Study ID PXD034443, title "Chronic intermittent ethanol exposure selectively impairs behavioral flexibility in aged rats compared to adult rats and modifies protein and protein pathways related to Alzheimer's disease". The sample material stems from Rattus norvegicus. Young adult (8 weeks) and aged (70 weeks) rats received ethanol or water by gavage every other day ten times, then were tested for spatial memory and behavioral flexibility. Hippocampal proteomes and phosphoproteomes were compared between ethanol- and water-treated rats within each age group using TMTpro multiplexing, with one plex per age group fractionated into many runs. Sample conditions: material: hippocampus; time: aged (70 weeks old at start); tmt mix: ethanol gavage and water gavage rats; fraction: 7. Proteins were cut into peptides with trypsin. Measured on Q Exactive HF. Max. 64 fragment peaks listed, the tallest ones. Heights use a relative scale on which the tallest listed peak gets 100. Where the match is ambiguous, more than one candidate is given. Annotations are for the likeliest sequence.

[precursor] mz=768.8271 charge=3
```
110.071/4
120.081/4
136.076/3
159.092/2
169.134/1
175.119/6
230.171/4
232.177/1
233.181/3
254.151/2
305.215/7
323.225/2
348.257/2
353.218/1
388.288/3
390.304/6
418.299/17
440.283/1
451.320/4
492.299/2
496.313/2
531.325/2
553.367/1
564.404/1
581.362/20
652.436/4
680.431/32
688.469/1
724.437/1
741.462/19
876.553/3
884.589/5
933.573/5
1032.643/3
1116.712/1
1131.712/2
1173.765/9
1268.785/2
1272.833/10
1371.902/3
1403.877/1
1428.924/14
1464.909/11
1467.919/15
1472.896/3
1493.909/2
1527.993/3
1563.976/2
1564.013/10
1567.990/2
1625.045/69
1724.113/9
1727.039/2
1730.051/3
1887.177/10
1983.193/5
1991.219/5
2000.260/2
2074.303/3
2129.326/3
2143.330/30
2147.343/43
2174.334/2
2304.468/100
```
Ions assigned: {"Y immonium": 136.076, "y1": 175.119, "internal PVG": 254.151, "cleaved tag": 305.215, "internal VPVG": 353.218, "a1": 390.304, "b1": 418.299, "internal PITLA": 496.313, "y5": 531.325, "a2": 553.367, "b2": 581.362, "a3": 652.436, "b3": 680.431, "internal GVVK[+304.2071]": 688.469, "y7-NH3": 724.437, "y7": 741.462, "b5": 876.553, "internal PVGVVK[+304.2071]": 884.589, "b6": 933.573, "b7": 1032.643, "b8": 1131.712, "y8": 1173.765, "y9": 1272.833, "y10": 1371.902, "y11": 1428.924, "y12": 1527.993, "b9": 1564.013, "y13": 1625.045, "y14": 1724.113, "y15": 1887.177, "precursor": 2304.468}
Proposed peptide: [+304.2071]-IYVPVGVVK[+304.2071]PITLAAR
ID confidence: 0.99
Mods: a TMTpro tag on the N-terminus and a TMTpro tag on K9; Chemical formula: C97[13C]14H188N22[15N]4O25; Calculated monoisotopic mass: 2303.4590 Da; Explained intensity: 69%; Cleavages seen: 11 of 15; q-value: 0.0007; Taxon: Rattus norvegicus; Residues whose order the peaks leave open: P10-I11, T12-A15